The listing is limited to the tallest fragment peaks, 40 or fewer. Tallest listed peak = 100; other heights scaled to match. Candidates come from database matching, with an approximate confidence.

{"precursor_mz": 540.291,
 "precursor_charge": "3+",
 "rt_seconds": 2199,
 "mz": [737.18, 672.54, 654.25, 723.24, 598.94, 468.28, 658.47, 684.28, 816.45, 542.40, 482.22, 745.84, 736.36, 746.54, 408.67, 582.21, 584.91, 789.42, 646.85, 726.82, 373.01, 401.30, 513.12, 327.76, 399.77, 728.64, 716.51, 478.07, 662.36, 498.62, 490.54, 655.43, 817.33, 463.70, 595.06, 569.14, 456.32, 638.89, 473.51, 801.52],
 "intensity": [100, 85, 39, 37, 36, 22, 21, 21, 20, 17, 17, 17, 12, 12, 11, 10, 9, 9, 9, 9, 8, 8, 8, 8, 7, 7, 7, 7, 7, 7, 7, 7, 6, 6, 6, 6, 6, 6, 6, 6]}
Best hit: (+57.02)-LRELDRNELFEK
Chance of being right: 65%
Also possible: n/a
Fragment annotation: {"y7++": 468.28, "y9++": 582.21, "y10++": 646.85, "b3": 456.32, "b4": 569.14, "b5": 684.28, "b8++": 542.40, "b9++": 598.94, "b10++": 672.54, "b11++": 737.18}

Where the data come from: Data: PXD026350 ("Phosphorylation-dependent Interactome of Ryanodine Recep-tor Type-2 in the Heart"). The sample under study is from Mus musculus. Sample conditions: material: heart ventricle lysate. Cleavage enzyme: trypsin. MS instrument: LTQ Orbitrap Discovery | fragmentation: CID. Low-resolution MS/MS; allow 0.5 m/z on fragment masses.